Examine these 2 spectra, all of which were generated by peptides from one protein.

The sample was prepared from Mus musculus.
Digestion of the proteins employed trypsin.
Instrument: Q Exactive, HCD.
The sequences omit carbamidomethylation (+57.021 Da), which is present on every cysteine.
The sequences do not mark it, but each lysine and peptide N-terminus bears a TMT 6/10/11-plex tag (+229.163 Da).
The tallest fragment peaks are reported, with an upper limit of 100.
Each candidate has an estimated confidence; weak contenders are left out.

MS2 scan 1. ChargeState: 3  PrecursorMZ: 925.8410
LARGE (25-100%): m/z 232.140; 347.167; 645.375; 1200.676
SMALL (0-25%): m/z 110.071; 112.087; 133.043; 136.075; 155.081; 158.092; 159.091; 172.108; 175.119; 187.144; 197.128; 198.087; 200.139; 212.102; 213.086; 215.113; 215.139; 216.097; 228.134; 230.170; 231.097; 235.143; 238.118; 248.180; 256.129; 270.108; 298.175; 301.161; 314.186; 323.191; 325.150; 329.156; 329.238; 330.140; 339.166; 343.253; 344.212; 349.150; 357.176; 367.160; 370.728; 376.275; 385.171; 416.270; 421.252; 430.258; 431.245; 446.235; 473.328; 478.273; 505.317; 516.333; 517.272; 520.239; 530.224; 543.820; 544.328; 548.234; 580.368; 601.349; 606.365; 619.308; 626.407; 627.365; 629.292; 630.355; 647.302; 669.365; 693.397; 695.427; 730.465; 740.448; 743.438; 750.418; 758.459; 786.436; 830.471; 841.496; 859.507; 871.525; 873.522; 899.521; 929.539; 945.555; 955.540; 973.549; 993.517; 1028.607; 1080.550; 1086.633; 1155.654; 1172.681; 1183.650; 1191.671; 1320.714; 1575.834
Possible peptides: {"NSITLTNLNPGTEYVVSIIAVN[Deamidated]GR": 0.99}
Peak identities:
  232.140 y(2)
  347.167 y(3)
  645.375 b(4)
  1200.676 b(9)
  973.549 b(7)
  230.170 tag ion
  544.328 b(3)
  758.459 b(5)
  929.539 y(9)
  238.118 internal PGT-H2O
  830.471 y(8)
  385.171 internal PGTE
  859.507 b(6)
  1086.633 b(8)
  630.355 y(6)
  256.129 internal PGT
  155.081 internal PG
  431.245 b(2)
  517.272 y(5)
  175.119 y(1)
  1028.607 y(10)
  228.134 internal NL
  627.365 b(4)-H2O
  136.075 immonium Y
  548.234 internal PGTEY
  330.140 y(3)-NH3
  446.235 y(4)
  1575.834 y(15)
  1191.671 y(11)
  841.496 b(6)-H2O
  216.097 internal TN
  743.438 y(7)
  740.448 b(5)-H2O
  344.212 b(1)
  647.302 internal PGTEYV
  516.333 a(3)
  1183.650 b(9)-NH3
  158.092 y(1)-NH3
  955.540 b(7)-H2O
  215.113 y(2)-NH3
  212.102 internal NP
  231.097 internal TE
  1320.714 y(12)
  200.139 internal NL-CO
  329.156 y(3)-H2O
  197.128 internal IT-H2O
  1172.681 a(9)
  215.139 internal IT
  213.086 internal TE-H2O
  730.465 a(5)
  187.144 internal IT-CO
  198.087 internal TN-H2O
  945.555 a(7)
  112.087 immonium R-NH3

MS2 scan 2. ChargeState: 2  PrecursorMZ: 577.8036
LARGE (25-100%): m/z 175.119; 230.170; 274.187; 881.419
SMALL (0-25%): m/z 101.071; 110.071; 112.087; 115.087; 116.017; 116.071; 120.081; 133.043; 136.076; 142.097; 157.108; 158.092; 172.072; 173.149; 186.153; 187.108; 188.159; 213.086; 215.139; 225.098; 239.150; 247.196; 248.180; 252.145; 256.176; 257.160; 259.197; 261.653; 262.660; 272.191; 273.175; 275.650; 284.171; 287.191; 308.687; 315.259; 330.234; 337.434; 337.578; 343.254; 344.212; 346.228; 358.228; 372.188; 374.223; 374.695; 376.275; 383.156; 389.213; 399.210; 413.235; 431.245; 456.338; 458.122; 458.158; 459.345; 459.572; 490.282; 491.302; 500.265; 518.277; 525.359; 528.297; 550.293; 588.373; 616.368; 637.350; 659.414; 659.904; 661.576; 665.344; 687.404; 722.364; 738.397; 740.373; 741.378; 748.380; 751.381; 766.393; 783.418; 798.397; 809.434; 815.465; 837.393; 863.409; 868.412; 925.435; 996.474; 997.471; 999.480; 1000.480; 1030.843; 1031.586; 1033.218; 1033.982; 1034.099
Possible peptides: {"GSGSFTDVR": 0.99}
Peak identities:
  274.187 y(2)
  230.170 tag ion
  881.419 b(7)
  175.119 y(1)
  518.277 b(4)
  257.160 y(2)-NH3
  158.092 y(1)-NH3
  120.081 immonium F
  665.344 b(5)
  287.191 b(1)
  637.350 a(5)
  766.393 b(6)
  374.223 b(2)
  431.245 b(3)
  490.282 a(4)
  112.087 immonium R-NH3
  413.235 b(3)-H2O
  863.409 b(7)-H2O
  738.397 a(6)
  346.228 a(2)
  500.265 b(4)-H2O
  868.412 y(8)
  157.108 y(1)-H2O
  748.380 b(6)-H2O
  389.213 y(3)
  259.197 a(1)
  372.188 y(3)-NH3
  256.176 y(2)-H2O

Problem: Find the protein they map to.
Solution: Fibronectin (Fn1, P11276).